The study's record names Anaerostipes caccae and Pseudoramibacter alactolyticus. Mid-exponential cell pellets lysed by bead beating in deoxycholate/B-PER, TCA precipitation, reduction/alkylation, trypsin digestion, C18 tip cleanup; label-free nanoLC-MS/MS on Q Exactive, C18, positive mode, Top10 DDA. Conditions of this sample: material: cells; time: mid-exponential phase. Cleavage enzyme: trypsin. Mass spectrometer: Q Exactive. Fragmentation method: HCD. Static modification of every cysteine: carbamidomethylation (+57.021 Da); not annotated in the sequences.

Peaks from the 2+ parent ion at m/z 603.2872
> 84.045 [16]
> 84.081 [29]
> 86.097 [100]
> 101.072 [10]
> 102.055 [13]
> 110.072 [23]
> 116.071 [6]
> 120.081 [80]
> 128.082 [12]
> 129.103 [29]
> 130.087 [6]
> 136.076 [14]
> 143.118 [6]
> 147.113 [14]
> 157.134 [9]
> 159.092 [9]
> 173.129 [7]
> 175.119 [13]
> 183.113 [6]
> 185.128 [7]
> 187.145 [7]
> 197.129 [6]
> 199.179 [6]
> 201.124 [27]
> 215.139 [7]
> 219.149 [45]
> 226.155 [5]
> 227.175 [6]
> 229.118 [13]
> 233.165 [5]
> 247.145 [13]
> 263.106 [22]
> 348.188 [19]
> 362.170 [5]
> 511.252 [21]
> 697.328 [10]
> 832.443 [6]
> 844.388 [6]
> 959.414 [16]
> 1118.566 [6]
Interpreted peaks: 84.081 imm. K-17, 120.081 imm. F, 129.103 y_1-18, 130.087 y_1-17, 136.076 imm. Y, 147.113 y_1, 159.092 imm. W, 219.149 a_2, 247.145 b_2, 348.188 y_4, 362.170 b_3, 511.252 y_5, 697.328 y_6, 844.388 y_7, 959.414 y_8
Peptide candidates: {"FVDFWYGGSK": 0.99}
Mods: none; Elemental formula: C60H76N12O15; Theoretical neutral mass: 1204.5553 Da; Error: +3.8 ppm; Backbone bonds with an ion: 6 of 9; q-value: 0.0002; Taxon: Anaerostipes caccae